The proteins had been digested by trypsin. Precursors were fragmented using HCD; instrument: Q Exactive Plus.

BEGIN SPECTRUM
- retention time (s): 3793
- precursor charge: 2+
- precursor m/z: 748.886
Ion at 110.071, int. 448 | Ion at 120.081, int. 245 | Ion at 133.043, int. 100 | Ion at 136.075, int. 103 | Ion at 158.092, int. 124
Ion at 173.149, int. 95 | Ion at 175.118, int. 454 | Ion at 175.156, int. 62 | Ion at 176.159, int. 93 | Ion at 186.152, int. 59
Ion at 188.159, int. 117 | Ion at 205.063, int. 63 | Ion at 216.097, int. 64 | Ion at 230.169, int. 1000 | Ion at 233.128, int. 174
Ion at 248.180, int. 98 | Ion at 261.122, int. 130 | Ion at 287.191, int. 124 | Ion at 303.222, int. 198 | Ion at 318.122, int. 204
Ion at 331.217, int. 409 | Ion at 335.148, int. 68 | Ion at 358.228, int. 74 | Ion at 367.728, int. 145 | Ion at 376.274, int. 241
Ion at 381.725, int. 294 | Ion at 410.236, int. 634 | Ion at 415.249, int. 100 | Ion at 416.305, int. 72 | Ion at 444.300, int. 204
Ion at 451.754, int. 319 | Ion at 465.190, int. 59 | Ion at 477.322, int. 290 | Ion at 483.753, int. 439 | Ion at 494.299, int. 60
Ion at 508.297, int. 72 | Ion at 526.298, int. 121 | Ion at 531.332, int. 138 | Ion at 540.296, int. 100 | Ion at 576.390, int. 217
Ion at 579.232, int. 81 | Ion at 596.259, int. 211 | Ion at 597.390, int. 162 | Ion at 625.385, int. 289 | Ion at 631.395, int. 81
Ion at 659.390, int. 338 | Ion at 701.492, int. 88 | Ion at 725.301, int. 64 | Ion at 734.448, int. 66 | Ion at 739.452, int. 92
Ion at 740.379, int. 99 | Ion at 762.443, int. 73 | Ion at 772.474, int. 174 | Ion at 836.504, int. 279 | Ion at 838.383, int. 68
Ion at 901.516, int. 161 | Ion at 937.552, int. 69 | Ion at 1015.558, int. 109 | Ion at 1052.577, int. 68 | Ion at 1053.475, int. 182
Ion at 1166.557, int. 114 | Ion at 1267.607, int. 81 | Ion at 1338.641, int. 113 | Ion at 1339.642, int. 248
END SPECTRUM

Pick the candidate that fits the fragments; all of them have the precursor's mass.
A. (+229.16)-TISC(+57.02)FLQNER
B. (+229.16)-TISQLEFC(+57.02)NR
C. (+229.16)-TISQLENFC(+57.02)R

C fits best. Counting the matched b and y ions gives 6 for A, 12 for B and 14 for C.

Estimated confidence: 99%
Labelled peaks:
175.118: y1
335.148: y2
596.259: y4
725.301: y5
838.383: y6
1053.475: y8
1166.557: y9
331.217: b1
444.300: b2
531.332: b3
659.390: b4
772.474: b5
901.516: b6
1015.558: b7
158.092: y1-NH3
318.122: y2-NH3
465.190: y3-NH3
579.232: y4-NH3
303.222: a1
416.305: a2
631.395: a4
740.379: parent-NH3(2+)
120.081: imm(F)
133.043: imm(C(cam))
230.169: tag ion